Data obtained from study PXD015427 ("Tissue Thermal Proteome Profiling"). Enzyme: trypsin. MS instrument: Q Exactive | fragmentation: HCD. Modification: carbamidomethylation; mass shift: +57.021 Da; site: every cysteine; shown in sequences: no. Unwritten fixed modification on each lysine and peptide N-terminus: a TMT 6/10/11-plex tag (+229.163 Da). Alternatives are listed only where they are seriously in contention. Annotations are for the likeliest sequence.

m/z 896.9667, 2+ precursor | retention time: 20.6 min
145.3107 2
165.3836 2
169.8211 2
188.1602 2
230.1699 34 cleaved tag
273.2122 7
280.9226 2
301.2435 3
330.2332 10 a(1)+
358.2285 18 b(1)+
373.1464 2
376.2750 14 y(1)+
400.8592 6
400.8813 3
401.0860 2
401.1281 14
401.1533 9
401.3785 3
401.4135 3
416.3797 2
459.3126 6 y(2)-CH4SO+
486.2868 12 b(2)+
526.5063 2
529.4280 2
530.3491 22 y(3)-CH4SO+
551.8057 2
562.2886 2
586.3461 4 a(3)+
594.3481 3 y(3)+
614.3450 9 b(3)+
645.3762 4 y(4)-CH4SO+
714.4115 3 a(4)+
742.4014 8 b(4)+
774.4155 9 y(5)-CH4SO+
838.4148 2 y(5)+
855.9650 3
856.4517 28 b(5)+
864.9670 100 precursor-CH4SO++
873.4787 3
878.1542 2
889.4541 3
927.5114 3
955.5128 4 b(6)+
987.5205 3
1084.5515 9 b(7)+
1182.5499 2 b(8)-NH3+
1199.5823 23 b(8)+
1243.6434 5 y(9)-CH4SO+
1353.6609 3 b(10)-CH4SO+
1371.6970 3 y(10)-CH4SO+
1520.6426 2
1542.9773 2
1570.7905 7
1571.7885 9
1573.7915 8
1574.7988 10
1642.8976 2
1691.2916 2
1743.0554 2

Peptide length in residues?
Peptide length = 11 residues.

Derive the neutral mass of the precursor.
Applying (m/z − 1.00728) × 2 yields 1791.919 Da.

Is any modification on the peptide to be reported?
Yep: oxidation on M10.

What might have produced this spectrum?
QQQQNVEDAM[Oxidation]K, probability 99%

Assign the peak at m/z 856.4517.
The ion b(5)+ gives the peak at m/z 856.4517; it corresponds to the first 5 residues (QQQQN), charge 1+.

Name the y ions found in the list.
y1, y3 and y5.

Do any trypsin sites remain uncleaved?
No site was missed.

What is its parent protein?
BUD13 homolog (Bud13, Q4QQU1), residues 523 to 533.